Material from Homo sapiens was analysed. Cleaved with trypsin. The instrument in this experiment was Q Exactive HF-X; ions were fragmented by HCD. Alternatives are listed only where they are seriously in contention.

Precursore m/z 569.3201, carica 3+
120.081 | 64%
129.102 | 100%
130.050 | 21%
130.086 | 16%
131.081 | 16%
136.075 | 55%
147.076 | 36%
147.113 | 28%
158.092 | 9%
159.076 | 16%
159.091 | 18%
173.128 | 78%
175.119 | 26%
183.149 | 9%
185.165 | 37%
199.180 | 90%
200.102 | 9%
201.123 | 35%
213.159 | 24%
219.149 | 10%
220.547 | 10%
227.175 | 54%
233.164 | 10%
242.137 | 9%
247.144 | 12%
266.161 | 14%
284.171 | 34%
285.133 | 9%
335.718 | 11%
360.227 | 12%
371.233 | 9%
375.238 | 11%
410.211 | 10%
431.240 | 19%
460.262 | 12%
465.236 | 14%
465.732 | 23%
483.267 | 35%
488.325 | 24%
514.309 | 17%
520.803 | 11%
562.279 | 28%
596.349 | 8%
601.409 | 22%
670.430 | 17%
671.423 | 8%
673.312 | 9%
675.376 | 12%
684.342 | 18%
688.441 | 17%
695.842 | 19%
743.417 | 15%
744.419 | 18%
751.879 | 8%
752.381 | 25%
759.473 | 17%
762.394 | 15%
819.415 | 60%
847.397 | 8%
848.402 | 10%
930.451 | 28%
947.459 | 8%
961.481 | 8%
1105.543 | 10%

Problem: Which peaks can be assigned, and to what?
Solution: 120.081 [immonium F] | 129.102 [y1-18] | 130.086 [y1-17] | 147.113 [y1] | 266.161 [y2-18] | 284.171 [y2] | 335.718 [b6-18(2+)] | 360.227 [int(FVL)] | 371.233 [b7-18(2+)] | 375.238 [b3] | 410.211 [y7(2+)] | 431.240 [y3] | 465.236 [y8-18(2+)] | 465.732 [y8-17(2+)] | 488.325 [b4] | 562.279 [y4] | 601.409 [b5] | 670.430 [b6-18] | 688.441 [b6] | 759.473 [b7] | 762.394 [y6] | 819.415 [y7] | 930.451 [y8-17] | 1105.543 [y10]

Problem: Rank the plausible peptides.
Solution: KFVLLSAQGSLMFHK
Certainty: secure

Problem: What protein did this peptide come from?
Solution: Nuclear pore complex protein Nup155 (NUP155, O75694), residues 499 to 513.

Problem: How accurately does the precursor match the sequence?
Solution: 0.0 ppm, based on a calculated m/z of 569.3201.